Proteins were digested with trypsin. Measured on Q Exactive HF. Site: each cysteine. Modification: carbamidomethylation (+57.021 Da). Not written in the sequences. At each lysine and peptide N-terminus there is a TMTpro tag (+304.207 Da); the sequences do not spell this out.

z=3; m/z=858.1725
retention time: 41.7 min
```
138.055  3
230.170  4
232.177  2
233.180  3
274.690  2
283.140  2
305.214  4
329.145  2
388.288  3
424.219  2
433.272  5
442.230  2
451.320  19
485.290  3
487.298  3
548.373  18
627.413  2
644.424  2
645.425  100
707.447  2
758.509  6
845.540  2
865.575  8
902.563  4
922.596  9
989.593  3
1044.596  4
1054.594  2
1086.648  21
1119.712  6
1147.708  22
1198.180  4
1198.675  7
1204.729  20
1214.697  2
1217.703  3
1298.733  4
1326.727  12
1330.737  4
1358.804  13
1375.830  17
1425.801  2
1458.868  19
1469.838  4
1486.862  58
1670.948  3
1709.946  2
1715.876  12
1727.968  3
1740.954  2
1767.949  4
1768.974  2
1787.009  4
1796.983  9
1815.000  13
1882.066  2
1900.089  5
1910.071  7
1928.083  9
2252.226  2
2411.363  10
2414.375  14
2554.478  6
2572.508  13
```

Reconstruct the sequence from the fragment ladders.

The precursor at m/z 858.1725 with charge 3+ has a neutral mass of 2571.496 Da.

y ladder, starting at 19.018 for water plus a proton, read from the C-terminus:
y1 451.320: +432.302 = K(+304.21)
y2 548.373: +97.053 = P
y3 645.425: +97.052 = P
y4 758.509: +113.084 = L/I
y5 845.540: +87.031 = S
y6 902.563: +57.023 = G
y7 989.593: +87.030 = S
y8 1086.648: +97.055 = P
y9 1214.697: +128.049 = Q
y 1425.801: +211.104 = a gap that could be N + P
Last y ion to MH+: 1146.70 = a gap (residues unknown)

b series, N-terminal residue first, counted from a proton (1.007):
b1 433.272: +432.265 = Q with the terminal +304.21
b2 865.575: +432.303 = K(+304.21)
b3 922.596: +57.021 = G
b5 1147.708: +225.112 = a gap that could be P + Q
b6 1204.729: +57.021 = G
b8 1358.804: +154.075 = a gap that could be G + P
b9 1486.862: +128.058 = Q
b11 1670.948: +184.086 = a gap that could be P + S
b12 1727.968: +57.020 = G
b13 1815.000: +87.032 = S
b14 1928.083: +113.083 = L/I
How far from the last b ion to MH+ minus water? 626.41 = a gap (residues unknown)

What the steps support is QKG{225.112}G{154.075}QPSGSLPPK; they leave the rest open. I and L are not distinguished.

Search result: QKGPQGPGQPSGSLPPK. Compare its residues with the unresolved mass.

225.112 = PQ (calculated 225.111)
154.075 = PG (calculated 154.074)
Whole peptide: calculated 2571.495 Da, measured 2571.496.

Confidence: firm, 99%
What each peak is: 451.320 -> y1+, 548.373 -> y2+, 274.690 -> y2++, 645.425 -> y3+, 758.509 -> y4+, 845.540 -> y5+, 902.563 -> y6+, 989.593 -> y7+, 1086.648 -> y8+, 1214.697 -> y9+, 1425.801 -> y12+, 433.272 -> b1+, 865.575 -> b2+, 922.596 -> b3+, 1147.708 -> b5+, 1204.729 -> b6+, 1358.804 -> b8+, 1486.862 -> b9+, 1670.948 -> b11+, 1727.968 -> b12+, 1815.000 -> b13+, 1928.083 -> b14+, 627.413 -> y3-H2O+, 1469.838 -> b9-NH3+, 1709.946 -> b12-H2O+, 1796.983 -> b13-H2O+, 1910.071 -> b14-H2O+, 1119.712 -> a5+, 1458.868 -> a9+, 1787.009 -> a13+, 1900.089 -> a14+, 2572.508 -> p+, 283.140 -> int. GPQ, 329.145 -> int. PSGS, 442.230 -> int. PSGSL, 305.214 -> whole tag